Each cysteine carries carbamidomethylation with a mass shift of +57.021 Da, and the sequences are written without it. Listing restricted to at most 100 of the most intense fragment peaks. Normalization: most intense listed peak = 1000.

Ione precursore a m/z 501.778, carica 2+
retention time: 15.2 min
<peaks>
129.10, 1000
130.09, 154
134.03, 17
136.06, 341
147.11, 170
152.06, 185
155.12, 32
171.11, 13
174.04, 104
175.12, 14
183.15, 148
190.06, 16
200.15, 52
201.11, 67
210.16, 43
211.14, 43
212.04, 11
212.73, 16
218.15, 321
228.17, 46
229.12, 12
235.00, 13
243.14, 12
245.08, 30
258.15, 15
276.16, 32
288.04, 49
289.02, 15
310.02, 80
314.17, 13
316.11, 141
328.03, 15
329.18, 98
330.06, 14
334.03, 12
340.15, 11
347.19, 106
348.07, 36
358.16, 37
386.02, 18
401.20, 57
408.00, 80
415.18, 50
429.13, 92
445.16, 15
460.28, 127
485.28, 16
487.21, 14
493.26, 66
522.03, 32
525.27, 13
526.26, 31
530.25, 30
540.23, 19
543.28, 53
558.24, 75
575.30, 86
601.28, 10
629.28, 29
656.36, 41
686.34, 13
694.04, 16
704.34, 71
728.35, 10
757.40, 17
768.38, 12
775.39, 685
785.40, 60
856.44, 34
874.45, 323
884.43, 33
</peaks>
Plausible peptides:
* KVAEDIEAK: 99%
Modifications: none
Calculated monoisotopic mass: 1001.5393 Da
Backbone bonds with an ion: 8 of 8
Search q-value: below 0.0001
Source protein: Transcription termination/antitermination protein NusG (nusG, Q57CP3)
Species: Brucella abortus
Precursor neutral mass: 1001.541 Da
Residues the ladder does not order: none
Peaks accounted for:
y1-H2O 129.10
y1 147.11
int VA 171.11
b2-H2O 210.16
b2-NH3 211.14
y2 218.15
b2 228.17
int DI 229.12
int IE 243.14
int ED 245.08
int IEA 314.17
int AED 316.11
y3-H2O 329.18
int EDI-H2O 340.15
y3 347.19
int EDI 358.16
int VAED 415.18
y4 460.28
int EDIE 487.21
prec-NH3(2+) 493.26
b5-H2O 525.27
b5-NH3 526.26
b5 543.28
y5 575.30
b6 656.36
y6-H2O 686.34
y6 704.34
b7-NH3 768.38
y7 775.39
b7 785.40
b8 856.44
y8 874.45

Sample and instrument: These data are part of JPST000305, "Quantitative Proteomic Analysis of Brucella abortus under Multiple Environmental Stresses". The sample was sourced from Brucella abortus. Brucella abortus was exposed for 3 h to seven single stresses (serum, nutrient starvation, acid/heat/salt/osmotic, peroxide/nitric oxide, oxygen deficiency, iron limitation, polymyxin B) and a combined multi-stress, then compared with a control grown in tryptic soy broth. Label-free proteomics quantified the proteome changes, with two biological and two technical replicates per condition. Conditions of this sample: strain: 104-M; material: cells. Digestion protease: trypsin. Instrument used: Q Exactive.